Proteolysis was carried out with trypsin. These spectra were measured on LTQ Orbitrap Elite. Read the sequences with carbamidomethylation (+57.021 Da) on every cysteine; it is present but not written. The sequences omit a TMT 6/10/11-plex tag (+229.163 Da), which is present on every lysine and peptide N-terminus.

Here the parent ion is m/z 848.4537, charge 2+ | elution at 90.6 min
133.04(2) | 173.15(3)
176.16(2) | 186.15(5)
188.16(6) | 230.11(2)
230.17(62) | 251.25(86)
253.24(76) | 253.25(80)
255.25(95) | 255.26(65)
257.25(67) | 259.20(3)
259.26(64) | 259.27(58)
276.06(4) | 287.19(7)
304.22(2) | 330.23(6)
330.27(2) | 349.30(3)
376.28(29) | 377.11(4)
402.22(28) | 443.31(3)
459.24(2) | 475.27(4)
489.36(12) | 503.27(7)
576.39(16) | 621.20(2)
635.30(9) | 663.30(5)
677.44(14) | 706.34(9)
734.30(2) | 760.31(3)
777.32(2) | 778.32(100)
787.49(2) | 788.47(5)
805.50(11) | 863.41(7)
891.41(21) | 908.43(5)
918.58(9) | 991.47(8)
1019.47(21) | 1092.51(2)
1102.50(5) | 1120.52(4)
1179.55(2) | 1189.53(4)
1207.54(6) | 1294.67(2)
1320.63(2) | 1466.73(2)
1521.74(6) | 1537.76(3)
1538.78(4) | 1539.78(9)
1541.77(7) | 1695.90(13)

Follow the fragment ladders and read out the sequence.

The precursor has m/z 848.4537 and charge 2+, which gives a neutral mass of 1694.893 Da.

y series (read from the C-terminus; start 19.018, water plus a proton):
y1 376.28: +357.26 = K(+229.16)
y2 489.36: +113.08 = L/I
y3 576.39: +87.03 = S
y4 677.44: +101.05 = T
y5 805.50: +128.06 = Q
y6 918.58: +113.08 = L/I
Last y ion to MH+: 777.32 = residues left unassigned

b series (read from the N-terminus; start 1.007, a proton):
b1 287.19: +286.18 = G with the terminal +229.16
b2 402.22: +115.03 = D
b3 503.27: +101.05 = T
b4 663.30: +160.03 = C(+57.02)
b5 778.32: +115.02 = D
b6 891.41: +113.09 = L/I
b7 1019.47: +128.06 = Q
b8 1120.52: +101.05 = T
b9 1207.54: +87.02 = S
b10 1320.63: +113.09 = L/I
From: last b ion; to: whole peptide (MH+ - H2O); difference: 357.26 = K(+229.16)

Matched to GDTCDIQTSIK, 1694.891 Da calc. Caveat: nothing in these steps tells L from I.

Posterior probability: 0.99
Explained peaks: 376.28 is y1+, 489.36 is y2+, 576.39 is y3+, 677.44 is y4+, 805.50 is y5+, 918.58 is y6+, 287.19 is b1+, 402.22 is b2+, 503.27 is b3+, 663.30 is b4+, 778.32 is b5+, 891.41 is b6+, 1019.47 is b7+, 1120.52 is b8+, 1207.54 is b9+, 1320.63 is b10+, 787.49 is y5-H2O+, 788.47 is y5-NH3+, 760.31 is b5-H2O+, 1102.50 is b8-H2O+, 1189.53 is b9-H2O+, 259.20 is a1+, 475.27 is a3+, 635.30 is a4+, 863.41 is a6+, 991.47 is a7+, 1092.51 is a8+, 1179.55 is a9+, 1695.90 is prec+, 377.11 is internal-DTC, 133.04 is C(cam) immonium, 230.17 is whole tag